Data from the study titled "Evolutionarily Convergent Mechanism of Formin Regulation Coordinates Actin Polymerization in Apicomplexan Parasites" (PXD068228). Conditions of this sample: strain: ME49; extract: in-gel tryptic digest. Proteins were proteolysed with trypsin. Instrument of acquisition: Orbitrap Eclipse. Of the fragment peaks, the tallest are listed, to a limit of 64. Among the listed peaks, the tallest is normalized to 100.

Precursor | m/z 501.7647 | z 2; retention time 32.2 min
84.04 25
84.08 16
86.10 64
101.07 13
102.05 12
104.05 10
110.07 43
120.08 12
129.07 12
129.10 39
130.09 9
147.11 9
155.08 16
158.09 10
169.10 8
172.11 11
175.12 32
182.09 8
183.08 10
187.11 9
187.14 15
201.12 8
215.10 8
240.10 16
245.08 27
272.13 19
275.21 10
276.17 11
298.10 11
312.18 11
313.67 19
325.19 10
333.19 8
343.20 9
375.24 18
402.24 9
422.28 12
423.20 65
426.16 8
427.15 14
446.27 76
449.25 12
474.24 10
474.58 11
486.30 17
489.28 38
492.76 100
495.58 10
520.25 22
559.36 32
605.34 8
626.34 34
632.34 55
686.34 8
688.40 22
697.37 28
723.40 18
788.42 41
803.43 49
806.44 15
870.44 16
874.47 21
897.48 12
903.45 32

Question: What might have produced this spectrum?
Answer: QADEIASLR - confident, 99%

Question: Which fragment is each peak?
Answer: {"parent-H2O^2": 492.76, "y4": 446.27, "Imm-L/I": 86.10, "y7": 803.43, "y1": 175.12, "y5": 559.36, "Imm-E-H2O": 84.04, "y6": 688.40, "y8": 874.47, "y3": 375.24, "b4-NH3": 427.15, "a1": 101.07, "Imm-E": 102.05, "b3-NH3": 298.10, "a2": 172.11, "y1-NH3": 158.09, "b2-NH3": 183.08, "b2-H2O": 182.09, "b4-H2O": 426.16}
Probable second peptide in the scan: QQMAM[Oxidation]SLAHSLNR, charge 3, m/z 501.58; its peaks: y3 402.24, y4 489.28, y5 626.34, y6 697.37